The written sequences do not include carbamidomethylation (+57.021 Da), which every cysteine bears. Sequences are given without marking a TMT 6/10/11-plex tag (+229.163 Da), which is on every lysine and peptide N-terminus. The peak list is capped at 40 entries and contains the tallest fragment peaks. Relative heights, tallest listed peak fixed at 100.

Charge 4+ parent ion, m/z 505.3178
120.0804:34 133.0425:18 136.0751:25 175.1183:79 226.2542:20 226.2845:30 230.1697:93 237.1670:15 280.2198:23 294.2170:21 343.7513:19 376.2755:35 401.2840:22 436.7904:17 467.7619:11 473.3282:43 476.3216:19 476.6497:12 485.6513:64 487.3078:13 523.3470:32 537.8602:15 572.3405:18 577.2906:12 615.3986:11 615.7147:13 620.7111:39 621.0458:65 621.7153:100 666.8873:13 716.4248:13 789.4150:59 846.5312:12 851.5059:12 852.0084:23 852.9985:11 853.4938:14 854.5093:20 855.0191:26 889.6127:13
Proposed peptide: KVWKPQLFER
Certainty: confident
PTMs: only the fixed ones
Chemical formula: C88[13C]12H159N20[15N]3O20
Theoretical neutral mass: 2017.2445 Da
Mass error: -1.2 ppm
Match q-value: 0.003
Source protein: Large ribosomal subunit protein bL28m (MRPL28, Q13084)
Location: 103-112
Species: Homo sapiens
Observed mass: 2017.242 Da
Annotation: tag ion = 230.1697 | y1 = 175.1183 | b6(3+) = 485.6513 | y6 = 789.4150 | imm F = 120.0804 | b7(3+) = 523.3470 | b1(2+) = 294.2170 | b2(2+) = 343.7513 | b3(2+) = 436.7904 | y9(2+) = 716.4248 | y8(2+) = 666.8873

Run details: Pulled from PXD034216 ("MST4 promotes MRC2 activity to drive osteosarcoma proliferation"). The biological material was derived from Homo sapiens. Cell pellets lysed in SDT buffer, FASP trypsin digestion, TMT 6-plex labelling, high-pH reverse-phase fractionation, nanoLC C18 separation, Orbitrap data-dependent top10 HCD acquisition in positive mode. Sample conditions: strain: SaOS-2; material: osteosarcoma cells; tmt mix: MST4 overexpression and empty vector control, three replicates each. Proteolytic enzyme: trypsin. Recorded with HCD fragmentation (instrument: Orbitrap Fusion).